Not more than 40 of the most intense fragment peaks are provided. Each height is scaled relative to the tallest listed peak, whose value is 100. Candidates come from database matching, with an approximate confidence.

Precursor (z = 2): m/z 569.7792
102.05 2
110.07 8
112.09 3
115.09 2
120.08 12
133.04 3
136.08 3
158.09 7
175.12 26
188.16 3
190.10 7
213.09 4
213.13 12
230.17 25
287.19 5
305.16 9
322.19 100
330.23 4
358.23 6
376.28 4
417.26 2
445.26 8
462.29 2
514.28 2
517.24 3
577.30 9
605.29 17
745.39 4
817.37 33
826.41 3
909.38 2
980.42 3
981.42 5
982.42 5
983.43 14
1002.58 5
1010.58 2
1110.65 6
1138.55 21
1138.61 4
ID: (tmt)-GASC(cam)PDFR (0.99)
Matched intensity: 75%
Cleavages seen: 6 of 7
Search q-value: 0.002
Fragment annotation: 112.09 [Imm-R-NH3], 120.08 [Imm-F], 133.04 [Imm-C(cam)], 158.09 [y(1)-NH3], 175.12 [y(1)], 213.09 [int(PD)], 230.17 [intact tag], 287.19 [b(1)], 305.16 [y(2)-NH3], 322.19 [y(2)], 330.23 [a(2)], 358.23 [b(2)], 417.26 [a(3)], 445.26 [b(3)], 517.24 [y(4)-NH3], 577.30 [a(4)], 605.29 [b(4)], 817.37 [b(6)], 1138.55 [precursor]

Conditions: Material from Homo sapiens was analysed. Conditions of this sample: material: esophageal biopsy; multiplexed: Barrett's esophagus, paired adjacent normal and non-Barrett's control biopsies. Proteolysis: trypsin. Mass spectrometer: Q Exactive HF-X. Fragments with a clear isotope pattern were recalculated as singly charged ions.